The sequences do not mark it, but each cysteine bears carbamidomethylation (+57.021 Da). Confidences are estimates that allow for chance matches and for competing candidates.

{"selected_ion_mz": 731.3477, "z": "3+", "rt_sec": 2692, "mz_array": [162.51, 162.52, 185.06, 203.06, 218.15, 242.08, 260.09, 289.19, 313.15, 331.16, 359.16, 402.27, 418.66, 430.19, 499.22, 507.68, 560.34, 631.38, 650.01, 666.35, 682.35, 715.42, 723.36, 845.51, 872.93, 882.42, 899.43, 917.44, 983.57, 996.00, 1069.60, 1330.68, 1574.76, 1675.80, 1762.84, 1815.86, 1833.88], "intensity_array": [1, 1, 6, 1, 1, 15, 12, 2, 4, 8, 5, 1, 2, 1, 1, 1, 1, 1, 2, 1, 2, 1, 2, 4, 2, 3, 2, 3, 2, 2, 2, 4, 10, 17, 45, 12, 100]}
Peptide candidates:
1. DSGVASTEDSSSSHITAASIAAK | 99%
Chemical formula: C88H146N26O39; Precursor mass error: -1.3 ppm; Intensity explained: 90%; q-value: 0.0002; Precursor neutral mass: 2191.021 Da
Identified fragments:
1833.88	y19
1762.84	y18
1675.80	y17
242.08	b3-H2O
1815.86	y19-H2O
260.09	b3
1574.76	y16
331.16	a4
185.06	b2-H2O
359.16	b4
845.51	y9
1330.68	y14
917.44	y19++
1069.60	y11
723.36	y15++
289.19	y3
203.06	b2
218.15	y2
560.34	y6
402.27	y4
631.38	y7
430.19	b5
499.22	b6-H2O

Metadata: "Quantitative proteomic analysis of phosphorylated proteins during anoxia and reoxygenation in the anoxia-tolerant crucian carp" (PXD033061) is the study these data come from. Sample species: Carassius carassius. Experimental condition: material: brain; extract: phosphopeptides (TiO2 enrichment). Proteins were subjected to digestion with trypsin. Measurements were performed with Q Exactive as the instrument.